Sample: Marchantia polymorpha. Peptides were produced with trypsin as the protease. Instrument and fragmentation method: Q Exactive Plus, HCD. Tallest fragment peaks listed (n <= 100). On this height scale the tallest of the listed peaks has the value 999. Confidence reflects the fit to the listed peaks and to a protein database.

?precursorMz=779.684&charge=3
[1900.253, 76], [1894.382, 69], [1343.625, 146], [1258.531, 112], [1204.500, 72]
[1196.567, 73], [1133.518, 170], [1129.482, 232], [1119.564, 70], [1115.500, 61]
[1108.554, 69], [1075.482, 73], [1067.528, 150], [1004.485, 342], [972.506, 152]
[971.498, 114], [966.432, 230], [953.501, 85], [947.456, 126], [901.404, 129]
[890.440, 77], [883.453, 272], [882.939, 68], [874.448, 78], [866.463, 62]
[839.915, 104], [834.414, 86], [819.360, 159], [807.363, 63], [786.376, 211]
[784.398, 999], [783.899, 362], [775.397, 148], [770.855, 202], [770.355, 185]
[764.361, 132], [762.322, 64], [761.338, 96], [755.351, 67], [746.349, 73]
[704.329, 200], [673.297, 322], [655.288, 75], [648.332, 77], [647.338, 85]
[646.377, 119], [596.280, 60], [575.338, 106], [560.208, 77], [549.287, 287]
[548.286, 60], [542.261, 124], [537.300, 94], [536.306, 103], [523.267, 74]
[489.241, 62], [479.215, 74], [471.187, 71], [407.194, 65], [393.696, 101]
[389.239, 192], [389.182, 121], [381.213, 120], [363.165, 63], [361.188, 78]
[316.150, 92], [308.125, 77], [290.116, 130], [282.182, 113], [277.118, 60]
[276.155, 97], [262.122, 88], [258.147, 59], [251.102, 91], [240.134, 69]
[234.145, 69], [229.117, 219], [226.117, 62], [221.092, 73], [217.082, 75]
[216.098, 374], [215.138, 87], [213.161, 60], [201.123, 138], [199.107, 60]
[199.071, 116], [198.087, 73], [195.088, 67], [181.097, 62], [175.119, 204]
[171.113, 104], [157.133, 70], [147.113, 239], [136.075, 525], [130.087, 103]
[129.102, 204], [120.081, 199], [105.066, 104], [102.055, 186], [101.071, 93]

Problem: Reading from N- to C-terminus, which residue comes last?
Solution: Residue: lysine (K).

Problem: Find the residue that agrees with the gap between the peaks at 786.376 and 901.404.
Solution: Subtraction gives 115.028, which matches the residue mass of aspartate (D) (115.027).

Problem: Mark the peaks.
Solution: immonium E = 102.055, y1-H2O = 129.102, y1-NH3 = 130.087, immonium Y = 136.075, y1 = 147.113, b2 = 195.088, y2-H2O = 258.147, y2 = 276.155, int LDS = 316.150, y3 = 389.239, b7 2+ = 393.696, int SDYL = 479.215, b5 = 560.208, y5 = 575.338, y6 = 646.377, b6-H2O = 655.288, b6 = 673.297, b7 = 786.376, y8 = 890.440, b8 = 901.404, y9 = 947.456, y10 = 1004.485, b10 = 1075.482, y11 = 1133.518, b11 = 1204.500

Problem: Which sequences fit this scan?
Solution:
- GHSDYLLDSSEEGGDEASVIEK (0.99)

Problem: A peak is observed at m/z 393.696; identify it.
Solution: What appears at m/z 393.696 is b7 2+, namely the first 7 residues (GHSDYLL), charge 2+.